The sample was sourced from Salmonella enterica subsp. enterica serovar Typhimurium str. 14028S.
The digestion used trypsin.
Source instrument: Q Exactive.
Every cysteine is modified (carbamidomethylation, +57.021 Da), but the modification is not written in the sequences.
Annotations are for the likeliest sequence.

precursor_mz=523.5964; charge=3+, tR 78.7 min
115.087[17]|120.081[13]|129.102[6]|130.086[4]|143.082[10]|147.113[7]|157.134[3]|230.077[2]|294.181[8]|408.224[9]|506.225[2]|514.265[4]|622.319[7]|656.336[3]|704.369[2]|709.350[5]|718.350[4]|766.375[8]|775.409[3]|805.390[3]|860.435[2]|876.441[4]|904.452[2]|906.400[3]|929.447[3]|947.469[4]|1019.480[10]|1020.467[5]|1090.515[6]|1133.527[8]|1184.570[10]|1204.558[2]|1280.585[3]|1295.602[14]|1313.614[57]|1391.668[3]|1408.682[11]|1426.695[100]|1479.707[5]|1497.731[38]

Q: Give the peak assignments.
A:
m/z 147.11: y1
m/z 294.18: y2
m/z 408.22: y3
m/z 622.32: y5
m/z 709.35: y6
m/z 766.38: y7
m/z 1184.57: y10
m/z 1313.61: y11
m/z 1426.70: y12
m/z 1497.73: y13
m/z 143.08: b2
m/z 656.34: b6
m/z 129.10: y1-H2O
m/z 130.09: y1-NH3
m/z 506.23: y4-NH3
m/z 1295.60: y11-H2O
m/z 1408.68: y12-H2O
m/z 929.45: b9-H2O
m/z 115.09: a2
m/z 230.08: int. DN
m/z 514.27: int. IERD
m/z 120.08: imm. F

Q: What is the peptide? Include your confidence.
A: AAIERDFGSVDNFK
Confidence: 0.99
Not ruled out: none close

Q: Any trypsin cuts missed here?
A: n = 1; after R5.

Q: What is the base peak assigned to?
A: m/z: 1426.695 | Ion: y12 | Description: the last 12 residues (IERDFGSVDNFK), charge 1+

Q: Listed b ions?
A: b2 and b6.